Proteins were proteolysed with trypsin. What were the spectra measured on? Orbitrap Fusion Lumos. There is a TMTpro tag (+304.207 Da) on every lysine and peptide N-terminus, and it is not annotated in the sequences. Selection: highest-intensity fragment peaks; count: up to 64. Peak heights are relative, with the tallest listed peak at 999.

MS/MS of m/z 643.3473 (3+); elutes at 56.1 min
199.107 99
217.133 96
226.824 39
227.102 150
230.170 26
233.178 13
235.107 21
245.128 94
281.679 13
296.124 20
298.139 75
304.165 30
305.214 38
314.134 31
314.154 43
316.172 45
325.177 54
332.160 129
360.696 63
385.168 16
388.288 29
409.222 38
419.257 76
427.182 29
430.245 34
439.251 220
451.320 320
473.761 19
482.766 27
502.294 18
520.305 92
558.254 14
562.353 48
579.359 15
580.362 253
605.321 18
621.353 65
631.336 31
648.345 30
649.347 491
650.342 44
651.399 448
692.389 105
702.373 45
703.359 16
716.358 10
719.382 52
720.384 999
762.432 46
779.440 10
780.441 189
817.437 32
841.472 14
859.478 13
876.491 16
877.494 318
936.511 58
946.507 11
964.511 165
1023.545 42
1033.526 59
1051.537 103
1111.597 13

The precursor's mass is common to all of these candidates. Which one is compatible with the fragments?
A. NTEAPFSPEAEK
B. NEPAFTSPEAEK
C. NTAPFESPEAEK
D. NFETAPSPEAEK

NTEAPFSPEAEK (A).

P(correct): 0.99
Ions assigned: 199.107: internal PE-28, 217.133: internal PF-28, 227.102: internal PE, 235.107: internal FS, 245.128: internal PF, 281.679: y2-18(2+), 296.124: internal SPE-18, 298.139: internal EAP, 305.214: tag ion, 314.134: internal SPE, 332.160: internal PFS, 385.168: internal SPEA, 419.257: b1, 427.182: internal PEAE, 430.245: y5-18(2+), 439.251: y5(2+), 451.320: y1, 473.761: y6-18(2+), 482.766: y6(2+), 502.294: b2-18, 520.305: b2, 558.254: internal PFSPE, 562.353: y2-18, 580.362: y2, 621.353: a3, 631.336: b3-18, 649.347: b3, 651.399: y3, 692.389: a4, 702.373: b4-18, 703.359: b4-17, 720.384: b4, 762.432: y4-18, 780.441: y4, 817.437: b5, 859.478: y5-18, 877.494: y5, 936.511: a6, 964.511: b6, 1023.545: a7, 1033.526: b7-18, 1051.537: b7, 1111.597: y7